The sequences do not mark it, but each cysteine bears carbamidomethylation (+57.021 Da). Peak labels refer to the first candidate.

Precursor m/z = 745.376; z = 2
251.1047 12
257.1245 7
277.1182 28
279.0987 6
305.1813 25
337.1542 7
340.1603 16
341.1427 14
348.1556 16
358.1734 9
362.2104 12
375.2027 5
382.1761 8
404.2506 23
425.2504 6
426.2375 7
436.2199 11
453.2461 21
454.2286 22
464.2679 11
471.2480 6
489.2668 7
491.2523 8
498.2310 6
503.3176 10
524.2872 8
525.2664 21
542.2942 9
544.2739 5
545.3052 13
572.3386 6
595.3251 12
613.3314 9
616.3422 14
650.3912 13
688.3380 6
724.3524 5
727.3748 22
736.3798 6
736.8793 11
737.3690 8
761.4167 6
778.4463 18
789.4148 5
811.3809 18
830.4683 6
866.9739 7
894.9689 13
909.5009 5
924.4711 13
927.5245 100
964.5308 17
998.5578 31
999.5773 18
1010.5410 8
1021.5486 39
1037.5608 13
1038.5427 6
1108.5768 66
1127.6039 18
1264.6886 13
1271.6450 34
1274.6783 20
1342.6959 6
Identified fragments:
305.1813: y(3)
404.2506: y(4)
503.3176: y(5)
650.3912: y(6)
778.4463: y(7)
964.5308: y(8)
1021.5486: y(9)
1108.5768: y(10)
1271.6450: y(11)
1342.6959: y(12)
382.1761: b(3)
761.4167: y(7)-17
736.3798: p-18(2+)
375.2027: int. QFV
Suggested sequence: FAYSGWQFVVASK
Conf.: almost certain
Modifications: none; Theoretical neutral mass: 1488.7402 Da; Share of listed intensity explained: 29%; Neutral mass: 1488.737 Da; Stretches of unproven order: A11-K13

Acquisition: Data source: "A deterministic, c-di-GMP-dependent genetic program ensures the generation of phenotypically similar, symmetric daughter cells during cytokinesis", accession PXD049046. Species of origin: Myxococcus xanthus. Experimental condition: material: cells; treatment: biotin 100 µM and cephalexin 35 µg/ml; time: 4 h; medium: 1% CTT liquid medium; extract: streptavidin enrichment of biotinylated proteins, on-bead tryptic digest. Proteolysis was carried out with trypsin. Acquisition details: instrument Orbitrap Exploris 480, fragmentation HCD.